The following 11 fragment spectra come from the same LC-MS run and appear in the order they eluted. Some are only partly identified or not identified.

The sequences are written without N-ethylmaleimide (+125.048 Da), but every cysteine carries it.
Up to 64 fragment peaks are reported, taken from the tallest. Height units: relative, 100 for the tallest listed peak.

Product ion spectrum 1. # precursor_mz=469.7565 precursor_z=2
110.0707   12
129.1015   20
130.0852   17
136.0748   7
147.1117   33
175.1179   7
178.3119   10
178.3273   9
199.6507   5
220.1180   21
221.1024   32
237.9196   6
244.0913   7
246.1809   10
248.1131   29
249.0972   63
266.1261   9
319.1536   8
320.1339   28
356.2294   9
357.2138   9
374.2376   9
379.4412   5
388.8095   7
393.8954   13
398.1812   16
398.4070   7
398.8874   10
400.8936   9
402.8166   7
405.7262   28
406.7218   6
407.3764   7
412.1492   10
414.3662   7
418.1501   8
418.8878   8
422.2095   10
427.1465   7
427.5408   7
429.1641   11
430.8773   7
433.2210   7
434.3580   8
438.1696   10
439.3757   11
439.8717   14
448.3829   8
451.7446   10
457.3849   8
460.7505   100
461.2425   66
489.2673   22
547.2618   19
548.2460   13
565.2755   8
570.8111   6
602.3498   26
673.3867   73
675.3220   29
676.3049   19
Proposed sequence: QHALDQVK (confident)
Elemental formula: C40H67N13O13 | Calculated monoisotopic mass: 937.4981 Da | Mass error: +0.3 ppm | Precursor neutral mass: 937.498 Da
Fragment matches:
y1 147.1117
y2 246.1809
y3 374.2376
y4 489.2673
y5 602.3498
y6 673.3867
y7^2 405.7262
b2 266.1261
b5 565.2755
y1-H2O 129.1015
y1-NH3 130.0852
y3-H2O 356.2294
y3-NH3 357.2138
b2-H2O 248.1131
b2-NH3 249.0972
b3-H2O 319.1536
b3-NH3 320.1339
b4-NH3 433.2210
b5-H2O 547.2618
b5-NH3 548.2460
b6-H2O 675.3220
b6-NH3 676.3049
precursor-H2O^2 460.7505
precursor-NH3^2 461.2425
internal DQ 244.0913
imm H 110.0707

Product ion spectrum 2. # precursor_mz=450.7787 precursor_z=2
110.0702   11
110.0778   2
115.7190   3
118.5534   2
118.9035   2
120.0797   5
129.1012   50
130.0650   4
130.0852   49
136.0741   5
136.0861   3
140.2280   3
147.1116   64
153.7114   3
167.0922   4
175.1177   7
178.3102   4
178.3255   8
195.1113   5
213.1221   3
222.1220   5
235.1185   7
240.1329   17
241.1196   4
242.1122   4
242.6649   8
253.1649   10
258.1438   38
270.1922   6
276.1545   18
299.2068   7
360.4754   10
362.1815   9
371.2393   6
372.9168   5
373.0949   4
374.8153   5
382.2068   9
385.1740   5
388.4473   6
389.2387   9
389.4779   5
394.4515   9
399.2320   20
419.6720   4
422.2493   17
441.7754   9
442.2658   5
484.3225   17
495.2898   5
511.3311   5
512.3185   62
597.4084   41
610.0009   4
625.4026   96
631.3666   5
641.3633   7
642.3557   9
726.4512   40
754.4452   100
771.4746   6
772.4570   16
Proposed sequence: LRELLEK (tentative); alternatively LREIIEK (doubtful)
Precursor neutral mass: 899.543 Da
Fragment matches for the first candidate:
y1 147.1116
y2 276.1545
y3 389.2387
y5 631.3666
b2 270.1922
b3 399.2320
b4 512.3185
b5 625.4026
b6 754.4452
y1-H2O 129.1012
y1-NH3 130.0852
y2-H2O 258.1438
b2-NH3 253.1649
b3-NH3 382.2068
b4-NH3 495.2898
a3 371.2393
a4 484.3225
a5 597.4084
a6 726.4512
precursor-H2O^2 441.7754
precursor-NH3^2 442.2658

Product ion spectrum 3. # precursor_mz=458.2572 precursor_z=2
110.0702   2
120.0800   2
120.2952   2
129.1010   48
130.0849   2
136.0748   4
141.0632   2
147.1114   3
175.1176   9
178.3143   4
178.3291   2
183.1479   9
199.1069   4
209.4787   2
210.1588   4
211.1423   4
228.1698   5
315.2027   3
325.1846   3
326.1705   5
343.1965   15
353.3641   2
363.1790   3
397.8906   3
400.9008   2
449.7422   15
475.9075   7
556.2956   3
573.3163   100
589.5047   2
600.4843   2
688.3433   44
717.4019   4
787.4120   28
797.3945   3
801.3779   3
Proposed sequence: KVDPLGMR (fairly confident)
Elemental formula: C39H70N12O11S | Calculated monoisotopic mass: 914.5008 Da | Mass error: -1.0 ppm | Precursor neutral mass: 914.500 Da
Fragment matches:
y1 175.1176
y3 363.1790
y5 573.3163
y6 688.3433
y7 787.4120
b2 228.1698
b3 343.1965
b2-H2O 210.1588
b2-NH3 211.1423
b3-H2O 325.1846
b3-NH3 326.1705
a3 315.2027
precursor-NH3^2 449.7422

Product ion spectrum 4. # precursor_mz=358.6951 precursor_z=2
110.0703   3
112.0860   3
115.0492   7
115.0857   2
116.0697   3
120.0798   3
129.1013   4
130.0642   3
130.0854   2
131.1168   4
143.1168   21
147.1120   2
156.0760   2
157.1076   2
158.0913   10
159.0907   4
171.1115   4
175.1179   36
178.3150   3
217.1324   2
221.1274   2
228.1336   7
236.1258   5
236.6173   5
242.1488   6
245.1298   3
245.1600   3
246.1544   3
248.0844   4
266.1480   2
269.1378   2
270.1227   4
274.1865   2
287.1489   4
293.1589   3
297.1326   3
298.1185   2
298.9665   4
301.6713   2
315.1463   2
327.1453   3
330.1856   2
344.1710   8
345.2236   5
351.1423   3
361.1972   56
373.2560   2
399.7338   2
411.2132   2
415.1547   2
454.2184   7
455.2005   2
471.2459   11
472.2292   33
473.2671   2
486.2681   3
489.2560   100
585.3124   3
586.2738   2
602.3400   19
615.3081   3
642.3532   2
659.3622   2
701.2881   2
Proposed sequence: GGLAGWR (tentative)
Precursor neutral mass: 715.376 Da
Fragment matches:
y1 175.1179
y2 361.1972
y4 489.2560
y4^2 245.1298
y5 602.3400
y5^2 301.6713
y6 659.3622
y6^2 330.1856
b2 115.0492
b3 228.1336
y1-H2O 157.1076
y1-NH3 158.0913
y2-NH3 344.1710
y4-H2O 471.2459
y4-NH3 472.2292
y4-NH3^2 236.6173
y5-NH3 585.3124
y5-NH3^2 293.1589
internal GL-CO 143.1168
internal GL 171.1115
internal GLA 242.1488
internal AGW 315.1463
imm R-NH3 112.0860
imm W 159.0907

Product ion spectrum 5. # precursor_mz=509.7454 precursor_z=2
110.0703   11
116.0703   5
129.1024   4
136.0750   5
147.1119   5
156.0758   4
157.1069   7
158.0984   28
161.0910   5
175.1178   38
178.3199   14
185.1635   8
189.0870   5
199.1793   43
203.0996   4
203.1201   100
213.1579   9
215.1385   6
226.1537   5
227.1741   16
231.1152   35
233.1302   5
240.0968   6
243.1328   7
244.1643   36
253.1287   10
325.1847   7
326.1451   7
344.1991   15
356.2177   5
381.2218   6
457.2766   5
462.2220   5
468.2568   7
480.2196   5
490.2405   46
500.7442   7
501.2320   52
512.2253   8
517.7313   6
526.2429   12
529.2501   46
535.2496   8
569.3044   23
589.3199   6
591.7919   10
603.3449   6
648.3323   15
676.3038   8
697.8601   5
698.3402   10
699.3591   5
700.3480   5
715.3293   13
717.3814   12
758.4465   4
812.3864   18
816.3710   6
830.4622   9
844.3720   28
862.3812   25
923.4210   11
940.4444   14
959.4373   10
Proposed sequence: RWADWER (leaning)
Precursor neutral mass: 1017.476 Da
Fragment matches:
y1 175.1178
y3 490.2405
y5 676.3038
y6 862.3812
b4 529.2501
b5 715.3293
b6 844.3720
y1-H2O 157.1069
b4-NH3 512.2253
a6 816.3710
precursor-H2O^2 500.7442
precursor-NH3^2 501.2320

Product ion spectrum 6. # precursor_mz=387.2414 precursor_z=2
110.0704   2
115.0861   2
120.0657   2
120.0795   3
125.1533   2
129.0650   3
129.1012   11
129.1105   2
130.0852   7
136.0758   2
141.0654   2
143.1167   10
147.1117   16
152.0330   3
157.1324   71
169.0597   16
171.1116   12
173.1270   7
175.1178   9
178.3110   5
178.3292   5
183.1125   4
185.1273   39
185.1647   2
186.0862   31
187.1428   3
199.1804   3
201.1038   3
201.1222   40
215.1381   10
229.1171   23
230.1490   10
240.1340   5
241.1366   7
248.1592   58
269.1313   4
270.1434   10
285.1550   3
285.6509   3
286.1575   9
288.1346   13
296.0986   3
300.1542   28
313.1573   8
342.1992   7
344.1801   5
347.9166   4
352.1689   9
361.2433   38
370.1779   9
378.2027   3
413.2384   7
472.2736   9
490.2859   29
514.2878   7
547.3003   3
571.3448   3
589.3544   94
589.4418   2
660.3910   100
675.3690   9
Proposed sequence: LAVEITK (fairly confident)
Elemental formula: C35H64N8O11 | Calculated monoisotopic mass: 772.4695 Da | Mass error: -1.6 ppm | Precursor neutral mass: 772.468 Da
Fragment matches:
y1 147.1117
y2 248.1592
y3 361.2433
y4 490.2859
y5 589.3544
y6 660.3910
b2 185.1273
b4 413.2384
y1-H2O 129.1012
y1-NH3 130.0852
y2-H2O 230.1490
y4-H2O 472.2736
y5-H2O 571.3448
a2 157.1324
internal AV-CO 143.1167
internal AV 171.1116
internal IT-CO 187.1428
internal VE-CO 201.1222
internal IT 215.1381
internal VE 229.1171
internal AVE 300.1542
internal VEI 342.1992
internal EIT 344.1801

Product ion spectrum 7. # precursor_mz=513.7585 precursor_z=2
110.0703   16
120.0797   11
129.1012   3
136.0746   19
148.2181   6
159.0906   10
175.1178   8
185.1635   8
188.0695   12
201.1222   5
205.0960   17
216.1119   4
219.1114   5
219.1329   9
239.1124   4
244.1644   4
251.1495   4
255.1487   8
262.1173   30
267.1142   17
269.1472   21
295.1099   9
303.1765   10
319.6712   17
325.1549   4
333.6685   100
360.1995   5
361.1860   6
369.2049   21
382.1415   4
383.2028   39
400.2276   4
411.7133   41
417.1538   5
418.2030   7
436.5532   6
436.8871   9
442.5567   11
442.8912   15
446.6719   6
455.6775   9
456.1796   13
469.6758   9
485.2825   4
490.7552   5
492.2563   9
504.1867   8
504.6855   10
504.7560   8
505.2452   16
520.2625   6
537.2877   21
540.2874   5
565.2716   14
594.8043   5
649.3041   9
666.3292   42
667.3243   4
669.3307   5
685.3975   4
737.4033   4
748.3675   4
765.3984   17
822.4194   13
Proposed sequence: no peptide assigned
Precursor neutral mass: 1025.502 Da

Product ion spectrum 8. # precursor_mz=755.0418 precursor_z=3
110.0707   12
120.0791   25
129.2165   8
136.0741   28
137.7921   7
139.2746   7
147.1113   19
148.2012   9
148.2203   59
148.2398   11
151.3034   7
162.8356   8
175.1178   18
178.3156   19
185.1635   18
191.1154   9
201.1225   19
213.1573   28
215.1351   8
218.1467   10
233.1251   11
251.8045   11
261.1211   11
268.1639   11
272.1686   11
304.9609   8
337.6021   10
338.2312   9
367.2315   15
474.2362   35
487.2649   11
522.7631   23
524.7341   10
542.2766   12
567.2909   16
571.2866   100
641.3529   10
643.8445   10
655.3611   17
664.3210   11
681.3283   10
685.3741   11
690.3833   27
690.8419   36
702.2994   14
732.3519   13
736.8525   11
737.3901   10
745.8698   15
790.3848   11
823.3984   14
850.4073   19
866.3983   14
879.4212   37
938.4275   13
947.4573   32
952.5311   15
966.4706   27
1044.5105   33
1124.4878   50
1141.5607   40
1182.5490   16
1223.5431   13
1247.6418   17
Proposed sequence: AFSSLPTSSPFPPPPADSPHAR (fairly confident)
Elemental formula: C103H151N27O31 | Calculated monoisotopic mass: 2262.1069 Da | Mass error: -1.5 ppm | Protein: Proteophosphoglycan ppg4 (FGENESH: predicted gene_1.600, A0A0K3C508) | Precursor neutral mass: 2262.104 Da
Fragment matches:
y1 175.1178
y5 567.2909
y8 850.4073
y9 947.4573
y9^2 474.2362
y10 1044.5105
y10^2 522.7631
y11 1141.5607
y11^2 571.2866
y14^2 736.8525
y17^2 879.4212
y6-H2O 664.3210
a2 191.1154
imm H 110.0707
imm F 120.0791

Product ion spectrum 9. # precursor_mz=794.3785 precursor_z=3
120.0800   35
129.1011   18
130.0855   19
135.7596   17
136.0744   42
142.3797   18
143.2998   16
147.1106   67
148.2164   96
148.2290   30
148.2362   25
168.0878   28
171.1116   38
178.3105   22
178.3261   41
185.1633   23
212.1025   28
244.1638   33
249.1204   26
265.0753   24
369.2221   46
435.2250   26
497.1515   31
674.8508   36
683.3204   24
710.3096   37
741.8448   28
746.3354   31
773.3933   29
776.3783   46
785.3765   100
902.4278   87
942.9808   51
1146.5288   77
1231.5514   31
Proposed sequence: no peptide assigned
Precursor neutral mass: 2380.114 Da

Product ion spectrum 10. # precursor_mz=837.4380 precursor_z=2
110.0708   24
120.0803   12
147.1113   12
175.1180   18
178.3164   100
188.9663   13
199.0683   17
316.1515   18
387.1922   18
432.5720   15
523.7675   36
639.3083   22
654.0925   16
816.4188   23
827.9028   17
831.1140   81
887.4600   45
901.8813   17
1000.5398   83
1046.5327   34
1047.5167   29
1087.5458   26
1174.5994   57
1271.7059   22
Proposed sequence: SDIALSSLAAEQDVVR (fairly confident)
Elemental formula: C70H120N20O27 | Calculated monoisotopic mass: 1672.8632 Da | Mass error: -1.0 ppm | Precursor neutral mass: 1672.861 Da
Fragment matches:
y1 175.1180
y7 816.4188
y8 887.4600
y9 1000.5398
y11 1174.5994
b3 316.1515
b4 387.1922

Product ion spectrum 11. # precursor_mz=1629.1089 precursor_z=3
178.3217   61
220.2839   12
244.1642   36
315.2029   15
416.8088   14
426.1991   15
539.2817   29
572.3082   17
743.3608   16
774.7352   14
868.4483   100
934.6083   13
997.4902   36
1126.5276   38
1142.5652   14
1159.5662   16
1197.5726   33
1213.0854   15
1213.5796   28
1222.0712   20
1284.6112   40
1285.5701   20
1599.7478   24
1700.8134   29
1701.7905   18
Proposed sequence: unidentified
Precursor neutral mass: 4884.305 Da

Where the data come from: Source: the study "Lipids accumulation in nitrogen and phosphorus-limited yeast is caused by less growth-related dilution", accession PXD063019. The study's record names Yarrowia lipolytica and Rhodotorula toruloides. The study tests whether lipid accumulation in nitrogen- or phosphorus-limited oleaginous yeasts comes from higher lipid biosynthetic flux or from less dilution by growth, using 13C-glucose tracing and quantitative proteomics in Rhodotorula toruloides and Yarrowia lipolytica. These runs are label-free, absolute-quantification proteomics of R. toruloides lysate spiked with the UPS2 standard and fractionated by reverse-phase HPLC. Sample conditions: strain: IFO0880; material: cells; method: label-free data-dependent acquisition, Orbitrap Fusion Lumos. Proteolytic enzyme: trypsin. Peptides were fragmented with HCD.